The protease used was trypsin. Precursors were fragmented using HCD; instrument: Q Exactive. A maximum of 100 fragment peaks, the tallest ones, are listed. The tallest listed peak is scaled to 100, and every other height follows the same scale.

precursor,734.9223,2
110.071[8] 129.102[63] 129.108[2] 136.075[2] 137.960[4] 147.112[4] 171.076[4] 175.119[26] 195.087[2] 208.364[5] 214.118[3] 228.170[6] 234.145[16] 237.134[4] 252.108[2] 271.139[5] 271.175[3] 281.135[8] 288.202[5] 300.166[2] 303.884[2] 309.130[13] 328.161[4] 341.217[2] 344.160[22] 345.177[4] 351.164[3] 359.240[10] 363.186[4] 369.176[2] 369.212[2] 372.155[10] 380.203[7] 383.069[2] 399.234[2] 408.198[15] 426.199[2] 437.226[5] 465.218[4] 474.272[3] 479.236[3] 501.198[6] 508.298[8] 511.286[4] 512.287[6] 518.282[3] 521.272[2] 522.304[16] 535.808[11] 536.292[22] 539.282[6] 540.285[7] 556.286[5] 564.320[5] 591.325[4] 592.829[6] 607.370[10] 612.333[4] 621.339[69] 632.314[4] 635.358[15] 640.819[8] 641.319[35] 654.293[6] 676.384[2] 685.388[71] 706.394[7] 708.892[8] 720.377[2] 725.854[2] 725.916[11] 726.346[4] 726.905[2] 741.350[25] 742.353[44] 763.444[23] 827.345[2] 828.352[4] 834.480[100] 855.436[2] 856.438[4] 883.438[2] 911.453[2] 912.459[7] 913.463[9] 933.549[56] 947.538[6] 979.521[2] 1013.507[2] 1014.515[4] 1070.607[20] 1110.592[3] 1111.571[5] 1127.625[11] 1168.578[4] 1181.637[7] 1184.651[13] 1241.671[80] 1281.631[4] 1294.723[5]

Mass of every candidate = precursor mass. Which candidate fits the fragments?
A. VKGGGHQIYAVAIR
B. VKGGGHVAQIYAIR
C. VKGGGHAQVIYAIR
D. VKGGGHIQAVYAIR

VKGGGHVAQIYAIR, option B.

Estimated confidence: near certain, 99%
Peak assignments:
110.071	imm(H)
136.075	imm(Y)
175.119	y1
195.087	GH internal
228.170	b2
237.134	HV internal
252.108	GGH internal
271.175	y2-NH3
288.202	y2
300.166	KGGG internal
309.130	GGGH internal
359.240	y3
399.234	b5
474.272	b10(2+)
508.298	a6
518.282	b6-H2O
522.304	y4
535.808	y9(2+)
536.292	b6
564.320	y10(2+)
591.325	b12(2+)
592.829	y11(2+)
607.370	a7
621.339	y12(2+)
635.358	b7
685.388	y13(2+)
706.394	b8
725.916	precursor-H2O(2+)
763.444	y6
834.480	y7
933.549	y8
947.538	b10
1070.607	y9
1127.625	y10
1181.637	b12
1184.651	y11
1241.671	y12
1294.723	b13